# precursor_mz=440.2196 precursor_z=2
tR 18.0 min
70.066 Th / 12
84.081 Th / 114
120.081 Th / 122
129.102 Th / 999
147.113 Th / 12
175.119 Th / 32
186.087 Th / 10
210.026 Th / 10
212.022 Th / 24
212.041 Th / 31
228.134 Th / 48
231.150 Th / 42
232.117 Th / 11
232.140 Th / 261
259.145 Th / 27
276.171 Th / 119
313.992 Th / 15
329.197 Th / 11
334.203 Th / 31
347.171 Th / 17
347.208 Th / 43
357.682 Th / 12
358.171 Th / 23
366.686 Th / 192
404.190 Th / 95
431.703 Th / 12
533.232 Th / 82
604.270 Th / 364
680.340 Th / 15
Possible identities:
1. FKAEGN[+0.9840]GR [0.99]
Formula: C37H58N12O13; Monoisotopic mass: 878.4246 Da; Precursor mass error: +0.0 ppm; Explained intensity: 55%; Bond coverage: 7 of 7; Organism: Pseudomonas aeruginosa; Observed mass: 878.425 Da
Peak identities:
Imm-K-NH3: 84.081
Imm-F: 120.081
y1: 175.119
y2: 232.140
b2-NH3: 259.145
b2: 276.171
b3-H2O: 329.197
y3: 347.171
b3: 347.208
y7-H2O++: 357.682
y7-NH3++: 358.171
y7++: 366.686
y4: 404.190
precursor-NH3++: 431.703
y5: 533.232
y6: 604.270

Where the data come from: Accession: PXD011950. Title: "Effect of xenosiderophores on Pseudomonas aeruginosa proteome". Organism: Pseudomonas aeruginosa PAO1. The sample: strain: PAO1; material: cell lysate; medium: iron-starvation medium. Digestion of the proteins employed trypsin. Measured on Q Exactive.